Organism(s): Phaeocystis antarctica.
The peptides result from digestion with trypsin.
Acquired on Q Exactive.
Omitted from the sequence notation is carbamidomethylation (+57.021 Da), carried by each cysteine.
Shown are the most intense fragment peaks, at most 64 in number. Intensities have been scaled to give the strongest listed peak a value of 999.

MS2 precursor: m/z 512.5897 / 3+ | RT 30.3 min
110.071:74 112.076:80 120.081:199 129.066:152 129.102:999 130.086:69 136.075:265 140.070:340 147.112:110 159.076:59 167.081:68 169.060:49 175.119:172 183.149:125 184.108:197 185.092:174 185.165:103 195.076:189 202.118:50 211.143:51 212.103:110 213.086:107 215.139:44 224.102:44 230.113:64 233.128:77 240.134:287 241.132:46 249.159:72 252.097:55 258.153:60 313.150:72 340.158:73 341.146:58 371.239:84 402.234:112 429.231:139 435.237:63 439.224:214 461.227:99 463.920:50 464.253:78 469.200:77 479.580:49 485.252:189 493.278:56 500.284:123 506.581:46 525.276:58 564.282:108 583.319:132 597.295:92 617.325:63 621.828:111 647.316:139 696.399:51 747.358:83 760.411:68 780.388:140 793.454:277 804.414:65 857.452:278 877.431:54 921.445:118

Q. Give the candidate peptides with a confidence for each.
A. QTGAEKPLM(+15.99)EIM(+15.99)R
ID confidence: near certain, 99%

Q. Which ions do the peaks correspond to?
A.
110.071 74 ?
112.076 80 ?
120.081 199 ?
129.066 152 ?
129.102 999 ?
130.086 69 ?
136.075 265 ?
140.070 340 ?
147.112 110 ?
159.076 59 ?
167.081 68 ?
169.060 49 ?
175.119 172 y(1)
183.149 125 ?
184.108 197 ?
185.092 174 ?
185.165 103 ?
195.076 189 ?
202.118 50 a(2)
211.143 51 ?
212.103 110 b(2)-H2O
213.086 107 b(2)-NH3
215.139 44 ?
224.102 44 ?
230.113 64 b(2)
233.128 77 ?
240.134 287 ?
241.132 46 ?
249.159 72 ?
252.097 55 ?
258.153 60 y(2)-CH4SO
313.150 72 ?
340.158 73 b(4)-H2O
341.146 58 b(4)-NH3
371.239 84 y(3)-CH4SO
402.234 112 ?
429.231 139 y(7)-CH4SO²⁺
435.237 63 y(3)
439.224 214 ?
461.227 99 y(7)²⁺
463.920 50 ?
464.253 78 ?
469.200 77 b(5)-H2O
479.580 49 ?
485.252 189 ?
493.278 56 y(8)-CH4SO²⁺
500.284 123 y(4)-CH4SO
506.581 46 p-H2O³⁺
525.276 58 y(8)²⁺
564.282 108 y(4)
583.319 132 ?
597.295 92 b(6)-H2O
617.325 63 ?
621.828 111 ?
647.316 139 y(5)-CH4SO
696.399 51 ?
747.358 83 ?
760.411 68 ?
780.388 140 ?
793.454 277 ?
804.414 65 ?
857.452 278 y(7)-CH4SO
877.431 54 ?
921.445 118 y(7)

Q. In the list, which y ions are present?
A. y1, y3, y4, y7 and y8.